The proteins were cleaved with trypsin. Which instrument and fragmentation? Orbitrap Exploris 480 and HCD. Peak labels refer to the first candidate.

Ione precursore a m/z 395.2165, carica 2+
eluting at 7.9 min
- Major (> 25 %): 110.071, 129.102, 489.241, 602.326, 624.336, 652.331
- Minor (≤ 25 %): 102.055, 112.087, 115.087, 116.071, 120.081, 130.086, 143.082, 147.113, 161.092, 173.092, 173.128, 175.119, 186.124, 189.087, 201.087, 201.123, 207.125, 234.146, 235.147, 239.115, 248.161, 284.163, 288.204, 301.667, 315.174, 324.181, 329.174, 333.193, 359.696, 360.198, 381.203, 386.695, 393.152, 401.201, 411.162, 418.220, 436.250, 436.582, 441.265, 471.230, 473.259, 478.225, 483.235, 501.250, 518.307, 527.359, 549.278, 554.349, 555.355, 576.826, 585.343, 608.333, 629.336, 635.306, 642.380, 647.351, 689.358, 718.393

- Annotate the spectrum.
  imm E = 102.06, a2 = 115.09, y1-H2O = 129.10, y1-NH3 = 130.09, b2 = 143.08, y1 = 147.11, y5-H2O 2+ = 315.17, y5 2+ = 324.18, y2 = 333.19, y6 2+ = 359.70, y4 = 518.31, y5-H2O = 629.34, y5 = 647.35, y6 = 718.39

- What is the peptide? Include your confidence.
  AAEGKWK (high)
Likely interfering peptide: TSIEQGR (2+), giving y1 = 175.12, b2 = 189.09, y3 = 360.20, y4 = 489.24, y5 = 602.33, y6 = 689.36